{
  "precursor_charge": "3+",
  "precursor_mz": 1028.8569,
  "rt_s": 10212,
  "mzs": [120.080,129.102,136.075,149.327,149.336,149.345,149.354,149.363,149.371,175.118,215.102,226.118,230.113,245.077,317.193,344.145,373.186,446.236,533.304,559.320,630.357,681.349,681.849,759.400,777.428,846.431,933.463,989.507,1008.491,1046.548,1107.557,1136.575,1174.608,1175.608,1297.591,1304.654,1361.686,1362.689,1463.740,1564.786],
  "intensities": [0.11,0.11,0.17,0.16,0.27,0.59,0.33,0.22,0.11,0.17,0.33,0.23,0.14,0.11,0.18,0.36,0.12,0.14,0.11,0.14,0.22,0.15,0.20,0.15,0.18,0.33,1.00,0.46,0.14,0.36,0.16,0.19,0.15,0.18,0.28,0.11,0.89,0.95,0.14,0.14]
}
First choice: GTLK[Carboxymethyl]GHNGWVTQIATTPQFPDMILSASR
Confidence in the match: very low
Measured neutral mass: 3083.549 Da
Peaks accounted for: y12 iso1 = 1362.689 | y12 = 1361.686 | y9 = 989.507 | y12 2+ iso1 = 681.849 | y10 = 1136.575 | y7 = 777.428 | y1 = 175.118 | y12 2+ = 681.349 | y26 2+ = 1463.740 | internal PQF = 373.186 | y5 = 533.304 | imm(F) = 120.080

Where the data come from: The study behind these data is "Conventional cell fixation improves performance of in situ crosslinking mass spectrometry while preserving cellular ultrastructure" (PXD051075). The study covers Escherichia coli and Homo sapiens. Experimental condition: strain: A549; material: cells; treatment: 4% formaldehyde fixation; dose: 1 mM labeling reagent; time: 30 min labeling; medium: Ham's F-12K with 10% FBS. The protein sample was treated with trypsin for digestion. Fragmentation was carried out by HCD, with Orbitrap Eclipse as the instrument.